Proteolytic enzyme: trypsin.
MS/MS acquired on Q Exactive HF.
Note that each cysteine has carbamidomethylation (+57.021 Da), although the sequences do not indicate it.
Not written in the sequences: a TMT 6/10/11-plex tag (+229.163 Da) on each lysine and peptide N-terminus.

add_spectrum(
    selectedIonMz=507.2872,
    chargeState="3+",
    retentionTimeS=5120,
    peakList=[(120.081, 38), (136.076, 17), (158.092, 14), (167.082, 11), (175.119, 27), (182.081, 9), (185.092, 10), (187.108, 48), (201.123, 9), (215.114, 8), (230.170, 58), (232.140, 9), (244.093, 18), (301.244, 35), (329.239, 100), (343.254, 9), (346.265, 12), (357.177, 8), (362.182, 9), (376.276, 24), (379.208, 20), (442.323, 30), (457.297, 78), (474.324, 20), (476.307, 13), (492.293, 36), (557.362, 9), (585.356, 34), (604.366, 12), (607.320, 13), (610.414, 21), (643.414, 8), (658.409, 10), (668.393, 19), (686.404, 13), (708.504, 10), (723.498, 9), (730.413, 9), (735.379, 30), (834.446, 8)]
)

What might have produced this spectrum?
VQQTVQDLFGR
Match confidence: 0.99

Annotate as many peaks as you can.
mz,ion
175.12,y1
232.14,y2
379.21,y3
492.29,y4
607.32,y5
735.38,y6
834.45,y7
329.24,b1
457.30,b2
585.36,b3
686.40,b4
158.09,y1-NH3
215.11,y2-NH3
362.18,y3-NH3
668.39,b4-H2O
301.24,a1
557.36,a3
658.41,a4
201.12,TV internal
244.09,QD internal
357.18,QDL internal
120.08,imm. F
230.17,cleaved tag

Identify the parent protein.
Stress-70 protein, mitochondrial (Hspa9, P38647), residues 395 to 405.